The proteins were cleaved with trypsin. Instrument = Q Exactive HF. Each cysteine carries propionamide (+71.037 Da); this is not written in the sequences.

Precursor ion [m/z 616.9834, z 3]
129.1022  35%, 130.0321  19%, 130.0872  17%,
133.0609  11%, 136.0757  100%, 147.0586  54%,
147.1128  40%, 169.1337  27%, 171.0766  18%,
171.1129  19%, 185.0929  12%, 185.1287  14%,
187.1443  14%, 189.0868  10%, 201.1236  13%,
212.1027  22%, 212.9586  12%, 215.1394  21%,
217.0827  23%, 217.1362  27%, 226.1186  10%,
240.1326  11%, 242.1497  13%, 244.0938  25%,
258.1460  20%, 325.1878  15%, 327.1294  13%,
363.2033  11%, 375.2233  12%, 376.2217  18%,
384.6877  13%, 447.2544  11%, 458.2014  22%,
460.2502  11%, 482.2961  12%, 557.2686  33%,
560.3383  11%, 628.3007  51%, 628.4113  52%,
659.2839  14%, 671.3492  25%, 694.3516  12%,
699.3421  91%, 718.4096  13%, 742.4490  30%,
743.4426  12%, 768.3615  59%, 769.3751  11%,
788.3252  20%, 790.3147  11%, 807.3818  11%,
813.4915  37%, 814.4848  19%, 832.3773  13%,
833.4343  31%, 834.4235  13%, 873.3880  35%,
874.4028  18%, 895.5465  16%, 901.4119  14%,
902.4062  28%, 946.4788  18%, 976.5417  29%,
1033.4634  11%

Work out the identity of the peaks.
147.1128 is y1, 628.4113 is y6, 742.4490 is y7, 813.4915 is y8, 976.5417 is y9, 458.2014 is b4, 557.2686 is b5, 628.3007 is b6, 699.3421 is b7, 873.3880 is b8, 129.1022 is y1-H2O, 130.0872 is y1-NH3, 671.3492 is a7, 242.1497 is internal VAA, 482.2961 is internal PSLAL, 136.0757 is Y immonium

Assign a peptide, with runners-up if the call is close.
REGDVAACYANPSLALK
Match probability: 99%

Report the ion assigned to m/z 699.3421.
m/z 699.3421 is assigned as b7, that is, the first 7 residues (REGDVAA), charge 1+.

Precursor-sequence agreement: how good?
The computed m/z is 616.9806; the error is therefore +4.5 ppm.

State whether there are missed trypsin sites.
The enzyme failed to cut after R1, giving a count of 1.

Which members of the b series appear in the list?
b4, b5, b6, b7 and b8.